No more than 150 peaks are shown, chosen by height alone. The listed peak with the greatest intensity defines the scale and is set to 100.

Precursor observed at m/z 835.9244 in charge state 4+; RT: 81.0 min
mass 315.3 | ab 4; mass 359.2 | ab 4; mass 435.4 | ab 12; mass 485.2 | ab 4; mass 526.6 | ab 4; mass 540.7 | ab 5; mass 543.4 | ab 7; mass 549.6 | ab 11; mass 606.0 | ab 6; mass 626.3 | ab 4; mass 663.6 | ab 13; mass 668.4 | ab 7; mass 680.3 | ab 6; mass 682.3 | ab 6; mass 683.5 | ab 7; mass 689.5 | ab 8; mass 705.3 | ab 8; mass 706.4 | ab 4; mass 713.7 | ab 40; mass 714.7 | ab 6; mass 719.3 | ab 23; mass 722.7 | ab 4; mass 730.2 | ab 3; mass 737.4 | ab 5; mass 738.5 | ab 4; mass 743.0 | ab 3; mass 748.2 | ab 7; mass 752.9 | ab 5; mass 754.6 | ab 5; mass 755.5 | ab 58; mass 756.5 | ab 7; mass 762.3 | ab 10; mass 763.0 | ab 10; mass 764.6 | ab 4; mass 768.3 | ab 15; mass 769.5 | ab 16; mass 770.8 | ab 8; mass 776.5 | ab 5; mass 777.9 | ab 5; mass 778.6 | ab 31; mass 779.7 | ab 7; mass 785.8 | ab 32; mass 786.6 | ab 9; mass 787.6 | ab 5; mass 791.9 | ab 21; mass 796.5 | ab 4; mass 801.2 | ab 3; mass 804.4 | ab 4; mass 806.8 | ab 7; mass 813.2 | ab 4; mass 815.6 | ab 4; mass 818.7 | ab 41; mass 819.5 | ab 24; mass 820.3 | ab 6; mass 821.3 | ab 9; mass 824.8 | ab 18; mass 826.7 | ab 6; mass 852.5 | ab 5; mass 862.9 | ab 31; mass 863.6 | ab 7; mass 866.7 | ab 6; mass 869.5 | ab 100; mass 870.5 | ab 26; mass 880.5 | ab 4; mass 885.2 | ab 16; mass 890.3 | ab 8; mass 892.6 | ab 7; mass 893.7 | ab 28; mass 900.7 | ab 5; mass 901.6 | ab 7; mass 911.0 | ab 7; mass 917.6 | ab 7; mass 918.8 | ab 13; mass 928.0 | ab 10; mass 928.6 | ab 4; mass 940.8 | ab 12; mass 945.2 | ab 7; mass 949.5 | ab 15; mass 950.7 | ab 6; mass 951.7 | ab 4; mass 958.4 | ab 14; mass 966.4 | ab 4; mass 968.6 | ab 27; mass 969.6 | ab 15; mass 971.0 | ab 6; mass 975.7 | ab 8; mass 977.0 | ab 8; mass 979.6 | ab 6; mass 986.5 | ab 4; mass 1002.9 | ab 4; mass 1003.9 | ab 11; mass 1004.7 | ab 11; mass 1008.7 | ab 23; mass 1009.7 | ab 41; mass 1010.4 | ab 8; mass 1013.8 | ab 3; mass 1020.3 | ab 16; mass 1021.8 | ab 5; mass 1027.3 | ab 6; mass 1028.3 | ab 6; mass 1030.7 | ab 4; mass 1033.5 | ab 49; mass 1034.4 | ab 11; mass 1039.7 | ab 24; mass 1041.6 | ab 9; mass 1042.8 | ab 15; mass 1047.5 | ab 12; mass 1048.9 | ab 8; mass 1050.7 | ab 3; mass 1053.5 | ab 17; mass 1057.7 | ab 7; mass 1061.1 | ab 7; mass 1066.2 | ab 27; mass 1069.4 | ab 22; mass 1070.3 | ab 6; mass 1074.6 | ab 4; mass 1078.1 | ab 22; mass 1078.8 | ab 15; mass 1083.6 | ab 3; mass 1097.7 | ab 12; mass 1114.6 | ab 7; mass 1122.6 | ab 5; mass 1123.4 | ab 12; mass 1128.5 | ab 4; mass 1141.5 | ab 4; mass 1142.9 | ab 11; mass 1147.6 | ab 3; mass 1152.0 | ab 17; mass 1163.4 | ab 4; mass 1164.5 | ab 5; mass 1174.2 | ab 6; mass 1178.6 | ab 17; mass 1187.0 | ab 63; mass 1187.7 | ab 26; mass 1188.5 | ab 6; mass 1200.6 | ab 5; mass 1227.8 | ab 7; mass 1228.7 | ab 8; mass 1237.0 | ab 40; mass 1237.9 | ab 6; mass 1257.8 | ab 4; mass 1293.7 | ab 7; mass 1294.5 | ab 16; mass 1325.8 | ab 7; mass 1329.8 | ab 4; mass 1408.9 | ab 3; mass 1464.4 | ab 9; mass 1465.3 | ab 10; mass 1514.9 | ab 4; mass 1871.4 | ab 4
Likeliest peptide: ALVMKPIDTQLDTELDNWAFAVNPDEVAPK
Confidence: high, 99%
Modified residues: none
Elemental formula: C150H234N36O48S
Error: -0.4 ppm
From protein: Pyruvate:ferredoxin oxidoreductase (pfo, Q183B6)
Position in protein: 761-790
Order not shown by the fragments: A1-Q10, L15-D16, N17-W18, P24-V27, A28-K30
Explained peaks: 315.3 is y_3+, 549.6 is b_10++, 663.6 is b_12++, 755.5 is y_7+, 756.5 is y_7+ isotope, 778.6 is b_14++, 852.5 is y_8-NH3+, 869.5 is y_8+, 870.5 is y_8+ isotope, 892.6 is b_16++, 893.7 is y_16++, 940.8 is b_17-H2O++, 958.4 is y_17++, 968.6 is y_9+, 1008.7 is y_18++, 1039.7 is y_10+, 1042.8 is b_18++, 1066.2 is y_19++, 1078.1 is b_19++, 1097.7 is b_10+, 1122.6 is y_20++, 1152.0 is b_20++, 1187.0 is b_21++ or y_21++, 1237.0 is y_22++ or b_22++, 1257.8 is y_12+, 1325.8 is b_12+, 1408.9 is b_13-H2O+

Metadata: In terms of species, the sample is from Clostridioides difficile 630. Experimental condition: strain: 630Δerm; material: cells; extract: cytosolic protein fraction; medium: brain heart infusion (BHI) complex medium; time: late exponential phase; internal standard: 15N-labelled cells grown on 15N-CDCM. Enzymatic digestion was performed using trypsin. The measurements used LTQ Orbitrap Velos as the mass spectrometer and CID for fragmentation. MS2 resolution: low (0.5 m/z tolerance).